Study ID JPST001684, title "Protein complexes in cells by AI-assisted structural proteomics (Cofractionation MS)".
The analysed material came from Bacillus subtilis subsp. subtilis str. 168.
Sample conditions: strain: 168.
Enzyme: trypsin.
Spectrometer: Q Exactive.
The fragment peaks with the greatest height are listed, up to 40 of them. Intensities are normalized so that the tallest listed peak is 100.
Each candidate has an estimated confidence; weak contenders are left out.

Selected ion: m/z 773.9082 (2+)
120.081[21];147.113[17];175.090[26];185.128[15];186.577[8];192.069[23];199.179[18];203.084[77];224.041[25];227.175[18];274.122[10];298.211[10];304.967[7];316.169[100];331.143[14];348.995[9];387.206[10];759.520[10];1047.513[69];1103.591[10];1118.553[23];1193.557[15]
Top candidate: MALLAPFHFDASVK
Estimated confidence: 90%
Modifications: none; Chemical formula: C73H111N17O18S; Precursor error: +0.3 ppm; Bond coverage: 5 of 13; Organism: Bacillus subtilis; Precursor neutral mass: 1545.802 Da
Annotated peaks:
y1	147.113
y9	1047.513
y10	1118.553
b2	203.084
b3	316.169
a2	175.090
AL internal	185.128
LL-CO internal	199.179
LL internal	227.175
ALL internal	298.211
imm(F)	120.081